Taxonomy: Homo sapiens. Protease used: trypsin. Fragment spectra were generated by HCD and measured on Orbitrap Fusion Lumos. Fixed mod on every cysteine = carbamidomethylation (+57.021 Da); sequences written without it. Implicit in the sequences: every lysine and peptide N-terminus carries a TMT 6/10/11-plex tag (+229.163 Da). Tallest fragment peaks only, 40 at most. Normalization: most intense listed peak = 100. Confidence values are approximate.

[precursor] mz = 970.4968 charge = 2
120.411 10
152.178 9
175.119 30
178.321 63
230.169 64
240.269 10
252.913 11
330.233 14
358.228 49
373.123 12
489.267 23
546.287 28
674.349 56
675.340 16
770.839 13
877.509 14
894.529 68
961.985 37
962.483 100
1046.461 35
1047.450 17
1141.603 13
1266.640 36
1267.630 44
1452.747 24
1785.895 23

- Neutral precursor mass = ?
  (m/z − 1.00728) × 2 = 1938.979 Da.

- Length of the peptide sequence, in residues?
  Its length is 12 residues.

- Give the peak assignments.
  y1 = 175.12; y5 = 894.53; y8 = 1266.64; b1 = 358.23; b2 = 489.27; b3 = 546.29; b4 = 674.35; b7 = 1046.46; y5-NH3 = 877.51; a1 = 330.23; parent-NH3²⁺ = 961.99; cleaved tag = 230.17

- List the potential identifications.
  QMGQPCDAYQKR - 0.99

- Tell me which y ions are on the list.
  y1, y5 and y8.